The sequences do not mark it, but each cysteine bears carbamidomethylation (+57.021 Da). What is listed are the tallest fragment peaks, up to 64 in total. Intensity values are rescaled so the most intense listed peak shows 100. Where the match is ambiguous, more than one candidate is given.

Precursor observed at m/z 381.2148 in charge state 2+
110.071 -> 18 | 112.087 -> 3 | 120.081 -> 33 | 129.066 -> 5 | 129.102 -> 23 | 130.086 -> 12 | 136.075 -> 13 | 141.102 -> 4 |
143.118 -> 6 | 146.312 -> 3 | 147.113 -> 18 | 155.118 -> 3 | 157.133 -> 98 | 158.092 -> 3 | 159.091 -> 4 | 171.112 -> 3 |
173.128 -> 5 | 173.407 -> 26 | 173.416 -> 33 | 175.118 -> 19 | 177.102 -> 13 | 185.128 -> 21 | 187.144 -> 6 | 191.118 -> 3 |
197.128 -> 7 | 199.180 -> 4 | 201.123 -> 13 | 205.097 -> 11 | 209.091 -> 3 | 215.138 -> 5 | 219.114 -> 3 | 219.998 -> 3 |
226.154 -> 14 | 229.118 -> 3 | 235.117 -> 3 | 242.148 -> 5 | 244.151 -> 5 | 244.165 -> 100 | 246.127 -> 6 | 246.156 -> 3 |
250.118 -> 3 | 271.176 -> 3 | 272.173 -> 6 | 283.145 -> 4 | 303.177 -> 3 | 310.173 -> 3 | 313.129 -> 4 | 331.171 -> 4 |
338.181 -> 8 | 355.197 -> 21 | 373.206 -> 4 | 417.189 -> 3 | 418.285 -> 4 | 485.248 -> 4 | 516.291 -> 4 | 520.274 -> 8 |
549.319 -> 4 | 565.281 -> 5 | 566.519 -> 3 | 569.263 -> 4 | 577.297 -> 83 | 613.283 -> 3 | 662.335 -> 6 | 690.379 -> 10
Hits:
- ALGFEPK, 0.99
Modifications: none
Calculated monoisotopic mass: 760.4119 Da
Explained intensity: 63%
Source protein: Centrin-2 (CETN2, P41208)
Position in protein: 59-65
Species: Homo sapiens
Annotated peaks: 244.165 is y2, 157.133 is a2, 577.297 is y5, 120.081 is immonium F, 129.102 is y1-H2O, 185.128 is b2, 355.197 is y3-H2O, 147.113 is y1, 226.154 is y2-H2O, 177.102 is int. GF-CO, 130.086 is y1-NH3, 205.097 is int. GF, 690.379 is y6, 520.274 is y4, 143.118 is int. LG-CO, 242.148 is b3, 373.206 is y3, 171.112 is int. LG

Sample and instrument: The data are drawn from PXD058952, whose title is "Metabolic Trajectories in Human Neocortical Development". The origin of the sample is Homo sapiens. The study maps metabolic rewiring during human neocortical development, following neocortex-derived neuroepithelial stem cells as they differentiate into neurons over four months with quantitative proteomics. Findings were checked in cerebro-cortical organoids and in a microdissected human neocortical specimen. Protease: trypsin. Recorded with HCD fragmentation (instrument: Orbitrap Fusion).